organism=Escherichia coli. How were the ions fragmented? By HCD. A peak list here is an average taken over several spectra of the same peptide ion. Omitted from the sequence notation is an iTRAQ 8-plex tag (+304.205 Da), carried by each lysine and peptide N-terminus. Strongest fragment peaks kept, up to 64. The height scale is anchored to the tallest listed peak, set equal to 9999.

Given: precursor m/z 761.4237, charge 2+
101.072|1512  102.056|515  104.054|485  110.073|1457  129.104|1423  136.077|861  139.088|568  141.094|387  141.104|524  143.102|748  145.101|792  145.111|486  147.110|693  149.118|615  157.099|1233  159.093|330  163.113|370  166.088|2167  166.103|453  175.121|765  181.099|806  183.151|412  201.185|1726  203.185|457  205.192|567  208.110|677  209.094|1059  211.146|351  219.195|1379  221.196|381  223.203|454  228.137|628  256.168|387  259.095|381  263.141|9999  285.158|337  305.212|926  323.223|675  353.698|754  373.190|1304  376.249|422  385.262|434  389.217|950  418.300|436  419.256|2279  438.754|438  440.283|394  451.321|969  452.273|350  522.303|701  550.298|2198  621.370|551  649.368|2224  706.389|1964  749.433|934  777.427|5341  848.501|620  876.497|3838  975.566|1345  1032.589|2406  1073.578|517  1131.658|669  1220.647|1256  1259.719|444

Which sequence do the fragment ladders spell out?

Neutral mass 1520.833 Da (precursor m/z 761.4237, 2+).

The b ladder begins at 1.007 (a proton) and is read from the N-terminus:
b1 419.256: +418.249 = N with the terminal +304.21
b2 550.298: +131.042 = M
b3 649.368: +99.070 = V
b4 706.389: +57.021 = G
b5 777.427: +71.038 = A
b6 876.497: +99.070 = V
b7 975.566: +99.069 = V
b8 1032.589: +57.023 = G
b9 1131.658: +99.069 = V
b10 1259.719: +128.061 = Q
From the last b ion to the whole peptide (MH+, less water): 244.11 = tentatively F + P, or L/I + M, order unknown

These steps get as far as NMVGAVVGVQ[244.11 Da], leaving the gaps open.

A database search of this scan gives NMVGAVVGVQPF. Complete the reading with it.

PF weighs 244.121, for the gap of 244.11.
Calculated mass 1520.833 Da; observed 1520.833 Da.

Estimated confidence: firm
Peak assignments: 166.09 -> y1 | 263.14 -> y2 | 419.26 -> b1 | 550.30 -> b2 | 649.37 -> b3 | 706.39 -> b4 | 777.43 -> b5 | 876.50 -> b6 | 975.57 -> b7 | 1032.59 -> b8 | 1131.66 -> b9 | 1259.72 -> b10 | 373.19 -> y3-18 | 522.30 -> a2 | 621.37 -> a3 | 749.43 -> a5 | 848.50 -> a6 | 129.10 -> VG-28 internal | 157.10 -> VG internal | 228.14 -> VQ internal | 256.17 -> VVG internal | 285.16 -> GVQ internal | 101.07 -> immonium Q | 104.05 -> immonium M | 305.21 -> whole tag